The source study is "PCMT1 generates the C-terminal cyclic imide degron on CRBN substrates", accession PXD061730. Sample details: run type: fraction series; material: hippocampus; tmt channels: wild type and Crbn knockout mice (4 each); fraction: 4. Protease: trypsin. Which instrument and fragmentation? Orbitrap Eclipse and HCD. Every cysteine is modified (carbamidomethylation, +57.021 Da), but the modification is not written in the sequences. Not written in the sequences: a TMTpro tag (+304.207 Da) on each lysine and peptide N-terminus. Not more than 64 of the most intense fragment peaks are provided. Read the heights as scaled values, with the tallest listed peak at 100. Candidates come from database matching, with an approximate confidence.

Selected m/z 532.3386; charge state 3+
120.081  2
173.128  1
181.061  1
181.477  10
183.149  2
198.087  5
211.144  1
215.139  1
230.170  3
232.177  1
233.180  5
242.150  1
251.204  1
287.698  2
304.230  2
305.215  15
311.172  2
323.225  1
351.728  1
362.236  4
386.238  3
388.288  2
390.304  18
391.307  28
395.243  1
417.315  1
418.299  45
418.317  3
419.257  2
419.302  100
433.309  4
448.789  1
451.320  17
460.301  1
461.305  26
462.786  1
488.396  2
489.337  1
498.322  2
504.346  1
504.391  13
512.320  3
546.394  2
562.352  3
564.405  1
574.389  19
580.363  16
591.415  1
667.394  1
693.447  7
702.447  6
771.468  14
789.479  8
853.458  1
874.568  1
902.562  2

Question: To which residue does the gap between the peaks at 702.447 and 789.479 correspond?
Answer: Gap 87.032: serine (S), residue mass 87.032.

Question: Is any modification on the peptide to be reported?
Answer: None.

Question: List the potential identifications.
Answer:
* GVLQSLIEK	99%

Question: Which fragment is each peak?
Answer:
| m/z | ion |
|---|---|
| 451.32 | y1 |
| 580.36 | y2 |
| 693.45 | y3 |
| 362.24 | b1 |
| 461.31 | b2 |
| 574.39 | b3 |
| 702.45 | b4 |
| 789.48 | b5 |
| 902.56 | b6 |
| 562.35 | y2-H2O |
| 771.47 | b5-H2O |
| 433.31 | a2 |
| 546.39 | a3 |
| 874.57 | a6 |
| 305.22 | intact tag |

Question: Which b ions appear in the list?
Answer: b1, b2, b3, b4, b5 and b6.

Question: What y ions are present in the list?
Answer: y1, y2 and y3.